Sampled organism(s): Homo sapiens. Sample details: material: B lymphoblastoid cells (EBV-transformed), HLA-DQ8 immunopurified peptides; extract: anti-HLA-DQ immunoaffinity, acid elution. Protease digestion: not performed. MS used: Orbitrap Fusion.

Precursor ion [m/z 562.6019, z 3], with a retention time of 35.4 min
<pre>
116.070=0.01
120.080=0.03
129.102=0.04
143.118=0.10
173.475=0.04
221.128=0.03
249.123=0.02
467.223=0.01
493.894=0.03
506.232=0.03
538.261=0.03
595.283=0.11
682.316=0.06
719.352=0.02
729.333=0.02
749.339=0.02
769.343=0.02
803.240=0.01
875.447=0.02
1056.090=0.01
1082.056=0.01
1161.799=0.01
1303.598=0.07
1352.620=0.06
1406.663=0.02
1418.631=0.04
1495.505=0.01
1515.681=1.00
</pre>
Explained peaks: 467.223 (y3), 538.261 (y4), 595.283 (y5), 682.316 (y6), 769.343 (y7), 1303.598 (y12), 1418.631 (y13), 1515.681 (y14), 749.339 (y14-18^2), 143.118 (a2), 506.232 (int. DRFS), 120.080 (imm(F))
Candidates:
  GIPDRFSGSSSGAERY: 0.99
Modifications: none
Calculated mass: 1684.7805 Da
Precursor mass error: +2.0 ppm
Share of listed intensity explained: 81%
Backbone bonds with an ion: 8 of 15
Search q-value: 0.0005
From protein: Immunoglobulin lambda variable 4-69 (IGLV4-69, A0A075B6H9)
Taxon: Homo sapiens
Neutral mass: 1684.784 Da